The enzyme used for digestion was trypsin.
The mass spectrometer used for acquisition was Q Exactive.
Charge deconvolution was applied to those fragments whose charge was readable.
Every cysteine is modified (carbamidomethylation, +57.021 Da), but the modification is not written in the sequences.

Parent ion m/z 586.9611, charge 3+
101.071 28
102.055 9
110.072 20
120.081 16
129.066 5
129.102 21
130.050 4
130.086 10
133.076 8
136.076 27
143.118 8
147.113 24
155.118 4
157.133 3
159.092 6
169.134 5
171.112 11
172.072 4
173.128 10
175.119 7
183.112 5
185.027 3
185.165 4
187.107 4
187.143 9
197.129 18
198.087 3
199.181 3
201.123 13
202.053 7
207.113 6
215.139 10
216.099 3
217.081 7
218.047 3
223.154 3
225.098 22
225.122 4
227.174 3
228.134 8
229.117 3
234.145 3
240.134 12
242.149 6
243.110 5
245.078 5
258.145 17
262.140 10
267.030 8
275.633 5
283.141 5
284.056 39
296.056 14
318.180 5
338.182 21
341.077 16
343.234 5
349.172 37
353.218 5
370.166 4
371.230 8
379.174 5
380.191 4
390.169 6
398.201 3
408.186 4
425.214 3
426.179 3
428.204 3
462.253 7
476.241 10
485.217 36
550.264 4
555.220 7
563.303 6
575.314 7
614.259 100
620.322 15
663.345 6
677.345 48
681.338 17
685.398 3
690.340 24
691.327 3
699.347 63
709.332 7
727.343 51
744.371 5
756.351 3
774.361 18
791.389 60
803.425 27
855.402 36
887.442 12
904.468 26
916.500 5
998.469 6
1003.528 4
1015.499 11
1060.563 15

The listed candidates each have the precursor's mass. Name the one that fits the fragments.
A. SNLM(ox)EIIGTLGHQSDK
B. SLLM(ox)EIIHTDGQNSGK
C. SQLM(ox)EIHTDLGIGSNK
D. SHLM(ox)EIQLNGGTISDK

SHLM(ox)EIQLNGGTISDK, listed as D.

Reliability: 99%
Matched peaks:
614.26,b5
699.35,a6
791.39,y8
727.34,b6
677.35,y7
349.17,y3
485.22,b4
855.40,b7
101.07,imm Q
904.47,y9
147.11,y1
225.10,b2
338.18,b3
129.10,y1-H2O
110.07,imm H
774.36,y8-NH3
197.13,internal TI-H2O
620.32,y6
201.12,internal IS
887.44,y9-NH3
1015.50,y10-NH3
130.09,y1-NH3
173.13,internal IS-CO
262.14,y2
215.14,internal TI
102.06,imm E
187.14,internal TI-CO
228.13,internal LN
462.25,y4
709.33,b6-H2O
242.15,internal IQ
390.17,internal LM(ox)E
663.35,b6-CH4SO
563.30,y5
243.11,b4^2+
183.11,internal IS-H2O
172.07,internal NG
550.26,b5-CH4SO
198.09,internal GGT-H2O
428.20,b7^2+
216.10,internal GGT